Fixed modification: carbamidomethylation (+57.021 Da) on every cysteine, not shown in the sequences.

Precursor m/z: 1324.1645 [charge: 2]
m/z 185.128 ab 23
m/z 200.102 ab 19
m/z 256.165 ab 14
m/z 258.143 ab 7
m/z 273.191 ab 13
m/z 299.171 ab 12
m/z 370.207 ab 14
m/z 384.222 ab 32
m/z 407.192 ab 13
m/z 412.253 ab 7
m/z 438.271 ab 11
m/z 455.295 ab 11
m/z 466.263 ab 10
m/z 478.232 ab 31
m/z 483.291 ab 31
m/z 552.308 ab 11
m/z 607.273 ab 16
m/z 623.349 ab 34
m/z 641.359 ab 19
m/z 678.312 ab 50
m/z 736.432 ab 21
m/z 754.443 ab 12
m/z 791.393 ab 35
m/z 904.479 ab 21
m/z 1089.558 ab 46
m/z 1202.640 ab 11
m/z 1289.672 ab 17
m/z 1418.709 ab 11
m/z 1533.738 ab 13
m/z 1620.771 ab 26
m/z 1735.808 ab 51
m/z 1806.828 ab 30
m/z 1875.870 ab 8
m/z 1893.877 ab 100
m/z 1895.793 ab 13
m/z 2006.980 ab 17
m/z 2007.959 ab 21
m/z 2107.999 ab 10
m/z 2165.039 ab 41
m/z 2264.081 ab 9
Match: AIAQVGTISANSDESIGQIIAEAMEK via the M+1 peak
Match probability: 0.90
Matched intensity: 62%
Observed mass: 2646.314 Da (M+1 peak)
Order not shown by the fragments: A1-I2, G6-T7, S9-N11, G17-Q18, M24-K26
Ion assignments:
m/z 185.128 ab 23 annotation b2
m/z 200.102 ab 19 annotation internal AQ
m/z 256.165 ab 14 annotation b3
m/z 258.143 ab 7 annotation y2-H2O
m/z 273.191 ab 13 annotation ?
m/z 299.171 ab 12 annotation internal AQV
m/z 370.207 ab 14 annotation ?
m/z 384.222 ab 32 annotation b4
m/z 407.192 ab 13 annotation y3
m/z 412.253 ab 7 annotation internal IAQV
m/z 438.271 ab 11 annotation ?
m/z 455.295 ab 11 annotation a5
m/z 466.263 ab 10 annotation b5-NH3
m/z 478.232 ab 31 annotation y4
m/z 483.291 ab 31 annotation b5
m/z 552.308 ab 11 annotation ?
m/z 607.273 ab 16 annotation y5
m/z 623.349 ab 34 annotation b7-H2O
m/z 641.359 ab 19 annotation b7
m/z 678.312 ab 50 annotation y6
m/z 736.432 ab 21 annotation b8-H2O
m/z 754.443 ab 12 annotation b8
m/z 791.393 ab 35 annotation y7
m/z 904.479 ab 21 annotation y8
m/z 1089.558 ab 46 annotation y10
m/z 1202.640 ab 11 annotation y11
m/z 1289.672 ab 17 annotation y12
m/z 1418.709 ab 11 annotation y13
m/z 1533.738 ab 13 annotation y14
m/z 1620.771 ab 26 annotation y15
m/z 1735.808 ab 51 annotation ?
m/z 1806.828 ab 30 annotation ?
m/z 1875.870 ab 8 annotation y18-NH3
m/z 1893.877 ab 100 annotation ?
m/z 1895.793 ab 13 annotation ?
m/z 2006.980 ab 17 annotation ?
m/z 2007.959 ab 21 annotation ?
m/z 2107.999 ab 10 annotation ?
m/z 2165.039 ab 41 annotation ?
m/z 2264.081 ab 9 annotation ?

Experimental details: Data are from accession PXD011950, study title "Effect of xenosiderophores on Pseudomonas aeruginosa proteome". The specimen is from Pseudomonas aeruginosa PAO1. Cleaved with trypsin. These spectra were measured on Q Exactive.